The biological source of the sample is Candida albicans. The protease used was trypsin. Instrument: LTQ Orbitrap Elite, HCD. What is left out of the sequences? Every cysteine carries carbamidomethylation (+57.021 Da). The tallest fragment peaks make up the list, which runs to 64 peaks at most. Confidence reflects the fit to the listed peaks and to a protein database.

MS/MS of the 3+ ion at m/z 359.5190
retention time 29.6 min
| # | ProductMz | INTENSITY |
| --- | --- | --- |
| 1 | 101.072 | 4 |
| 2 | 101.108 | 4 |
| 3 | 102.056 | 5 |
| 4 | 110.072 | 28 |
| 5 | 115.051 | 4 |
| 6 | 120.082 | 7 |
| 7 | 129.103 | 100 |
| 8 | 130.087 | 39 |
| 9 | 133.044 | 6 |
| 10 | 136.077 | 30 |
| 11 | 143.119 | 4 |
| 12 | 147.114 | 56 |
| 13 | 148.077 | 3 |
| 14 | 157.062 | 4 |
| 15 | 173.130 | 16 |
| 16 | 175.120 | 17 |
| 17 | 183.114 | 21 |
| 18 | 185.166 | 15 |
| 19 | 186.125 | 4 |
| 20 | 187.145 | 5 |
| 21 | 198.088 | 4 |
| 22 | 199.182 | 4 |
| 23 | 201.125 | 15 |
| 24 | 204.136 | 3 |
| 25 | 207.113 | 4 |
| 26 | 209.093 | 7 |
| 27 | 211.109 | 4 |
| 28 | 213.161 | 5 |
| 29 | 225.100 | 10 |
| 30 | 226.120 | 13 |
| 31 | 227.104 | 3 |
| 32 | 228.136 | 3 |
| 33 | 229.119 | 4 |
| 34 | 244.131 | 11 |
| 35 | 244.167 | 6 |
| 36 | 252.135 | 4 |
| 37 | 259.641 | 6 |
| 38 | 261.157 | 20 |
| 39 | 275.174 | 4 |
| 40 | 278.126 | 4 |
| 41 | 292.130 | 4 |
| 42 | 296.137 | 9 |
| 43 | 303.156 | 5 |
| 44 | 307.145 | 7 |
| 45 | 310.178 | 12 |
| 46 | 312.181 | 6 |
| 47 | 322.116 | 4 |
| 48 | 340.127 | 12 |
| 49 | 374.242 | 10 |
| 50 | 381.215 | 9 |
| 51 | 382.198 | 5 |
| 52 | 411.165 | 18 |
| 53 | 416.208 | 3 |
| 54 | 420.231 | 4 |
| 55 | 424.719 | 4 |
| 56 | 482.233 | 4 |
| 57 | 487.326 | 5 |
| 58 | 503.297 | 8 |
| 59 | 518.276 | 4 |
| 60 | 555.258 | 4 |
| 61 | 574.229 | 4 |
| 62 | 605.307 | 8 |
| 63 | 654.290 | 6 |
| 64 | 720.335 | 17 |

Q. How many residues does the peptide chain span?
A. 9 amino acid residues.

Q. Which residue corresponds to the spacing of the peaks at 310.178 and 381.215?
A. The observed gap, 71.037, agrees with the residue mass of alanine (A), 71.037.

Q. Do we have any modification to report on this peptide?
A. Negative.

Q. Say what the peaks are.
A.
- y1, 147.114
- y2, 310.178
- y3, 381.215
- y4, 518.276
- y4^2, 259.641
- y5, 605.307
- y5^2, 303.156
- y6, 720.335
- y7^2, 424.719
- y8^2, 482.233
- b2, 229.119
- y1-H2O, 129.103
- y1-NH3, 130.087
- y7-NH3^2, 416.208
- b2-H2O, 211.109
- a2, 201.125
- int SHA-H2O, 278.126
- int SHA, 296.137
- int DSH-H2O, 322.116
- int DSH, 340.127
- int DSHA, 411.165
- Imm-K, 101.108
- Imm-H, 110.072
- Imm-Y, 136.077

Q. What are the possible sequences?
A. IDKDSHAYK
Match confidence: confident

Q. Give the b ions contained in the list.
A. b2.

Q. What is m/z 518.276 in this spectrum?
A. The ion observed at m/z 518.276 is y4. It represents the last 4 residues (HAYK), charge 1+.